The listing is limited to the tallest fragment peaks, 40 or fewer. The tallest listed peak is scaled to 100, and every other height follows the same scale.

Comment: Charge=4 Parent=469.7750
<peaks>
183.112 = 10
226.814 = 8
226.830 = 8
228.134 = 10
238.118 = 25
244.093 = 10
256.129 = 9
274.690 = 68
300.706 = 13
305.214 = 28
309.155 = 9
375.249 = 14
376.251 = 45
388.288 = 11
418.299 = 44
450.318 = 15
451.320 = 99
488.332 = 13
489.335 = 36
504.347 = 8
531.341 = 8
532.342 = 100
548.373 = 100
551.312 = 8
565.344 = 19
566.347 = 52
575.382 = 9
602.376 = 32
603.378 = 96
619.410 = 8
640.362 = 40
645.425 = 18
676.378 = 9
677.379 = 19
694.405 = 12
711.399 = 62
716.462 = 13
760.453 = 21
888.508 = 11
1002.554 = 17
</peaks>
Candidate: (+304.21)-LNIDQNPGTAPK(+304.21)
P(correct): 0.99
Modifications: a TMTpro tag on the N-terminus and a TMTpro tag on K12
Molecular formula: C70[13C]14H140N18[15N]4O25
Calculated mass: 1875.0711 Da
Precursor mass error: -0.1 ppm
Cleavages seen: 9 of 11
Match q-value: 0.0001
Precursor neutral mass: 1875.071 Da
Residues the ladder does not order: P7-T9
Peak assignments:
y2 548.37
b2 532.34
y1 451.32
y2(2+) 274.69
b1 418.30
intact tag 305.21
int. PGT-18 238.12
b4 760.45
b3 645.43
b6 1002.55
b5 888.51
int. DQ 244.09
int. NI 228.13
int. PGT 256.13
y3 619.41
a2 504.35
y2-17 531.34

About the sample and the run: Enzyme used for proteolysis: trypsin. Note that the instrument was Orbitrap Fusion Lumos.